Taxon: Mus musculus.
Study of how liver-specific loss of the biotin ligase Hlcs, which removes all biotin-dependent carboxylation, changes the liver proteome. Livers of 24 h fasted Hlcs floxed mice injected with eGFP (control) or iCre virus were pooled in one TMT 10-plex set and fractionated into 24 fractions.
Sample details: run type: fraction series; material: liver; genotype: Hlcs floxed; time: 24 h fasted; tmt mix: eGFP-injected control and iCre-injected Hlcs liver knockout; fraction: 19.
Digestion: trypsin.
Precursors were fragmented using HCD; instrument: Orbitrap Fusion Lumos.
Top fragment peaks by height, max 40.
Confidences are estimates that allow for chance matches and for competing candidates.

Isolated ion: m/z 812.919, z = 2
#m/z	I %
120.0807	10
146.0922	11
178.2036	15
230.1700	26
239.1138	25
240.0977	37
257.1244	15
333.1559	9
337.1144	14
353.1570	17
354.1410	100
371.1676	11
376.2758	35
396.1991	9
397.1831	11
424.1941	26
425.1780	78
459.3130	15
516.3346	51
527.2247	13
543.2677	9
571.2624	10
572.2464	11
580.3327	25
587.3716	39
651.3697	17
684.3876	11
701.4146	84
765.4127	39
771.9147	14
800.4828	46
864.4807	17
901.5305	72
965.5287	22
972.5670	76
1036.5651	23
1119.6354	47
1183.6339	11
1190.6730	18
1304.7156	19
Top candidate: QQNAFATVNAGM[+15.9949]K[+229.1629] 0.99
Calculated mass: 1623.8242 Da | Share of listed intensity explained: 90% | Bond coverage: 10 of 12 | From protein: Aldehyde oxidase 3 (Aox3, G3X982) | Position in protein: 434-446
Fragment matches: [(120.0807, "imm F"), (230.1700, "whole tag"), (239.1138, "b2-H2O"), (240.0977, "b2-NH3"), (257.1244, "b2"), (333.1559, "NAF internal"), (353.1570, "b3-H2O"), (354.1410, "b3-NH3"), (371.1676, "b3"), (376.2758, "y1"), (424.1941, "b4-H2O"), (425.1780, "b4-NH3"), (459.3130, "y2-CH4SO"), (516.3346, "y3-CH4SO"), (571.2624, "b5-H2O"), (572.2464, "b5-NH3"), (580.3327, "y3"), (587.3716, "y4-CH4SO"), (651.3697, "y4"), (701.4146, "y5-CH4SO"), (765.4127, "y5"), (800.4828, "y6-CH4SO"), (864.4807, "y6"), (901.5305, "y7-CH4SO"), (965.5287, "y7"), (972.5670, "y8-CH4SO"), (1036.5651, "y8"), (1119.6354, "y9-CH4SO"), (1183.6339, "y9"), (1190.6730, "y10-CH4SO"), (1304.7156, "y11-CH4SO")]